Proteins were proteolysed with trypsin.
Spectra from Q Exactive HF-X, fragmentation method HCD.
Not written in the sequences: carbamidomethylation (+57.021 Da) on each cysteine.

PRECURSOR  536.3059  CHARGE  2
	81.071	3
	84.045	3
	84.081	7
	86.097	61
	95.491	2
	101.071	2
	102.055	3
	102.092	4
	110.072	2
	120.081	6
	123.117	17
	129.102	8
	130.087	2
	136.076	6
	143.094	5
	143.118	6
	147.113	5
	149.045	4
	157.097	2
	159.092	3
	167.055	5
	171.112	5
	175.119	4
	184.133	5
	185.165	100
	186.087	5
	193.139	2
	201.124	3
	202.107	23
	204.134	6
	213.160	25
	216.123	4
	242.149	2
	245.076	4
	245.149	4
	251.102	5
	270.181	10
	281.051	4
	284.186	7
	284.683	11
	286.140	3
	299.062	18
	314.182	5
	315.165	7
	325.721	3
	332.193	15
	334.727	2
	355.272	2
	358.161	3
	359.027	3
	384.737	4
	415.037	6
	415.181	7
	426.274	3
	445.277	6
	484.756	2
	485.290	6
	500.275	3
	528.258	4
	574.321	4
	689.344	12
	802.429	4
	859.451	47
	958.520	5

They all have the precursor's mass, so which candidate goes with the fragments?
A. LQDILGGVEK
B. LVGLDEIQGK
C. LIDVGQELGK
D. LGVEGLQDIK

Answer: B
Compare the matched b and y ions: 3 for A, 11 for B, 4 for C and 5 for D.

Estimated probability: 99%
Annotated peaks:
84.045: immonium E-H2O
84.081: immonium K-NH3
86.097: immonium L/I
101.071: immonium Q
102.055: immonium E
129.102: y1-H2O
130.087: y1-NH3
143.118: int. GL-CO
147.113: y1
157.097: int. VG
171.112: int. GL
185.165: a2
186.087: int. QG
204.134: y2
213.160: b2
242.149: int. IQ
245.076: int. DE
270.181: b3
286.140: int. GLD
314.182: y3-H2O
315.165: y3-NH3
332.193: y3
358.161: int. LDE
415.181: int. GLDE
445.277: y4
574.321: y5
689.344: y6
802.429: y7
859.451: y8
958.520: y9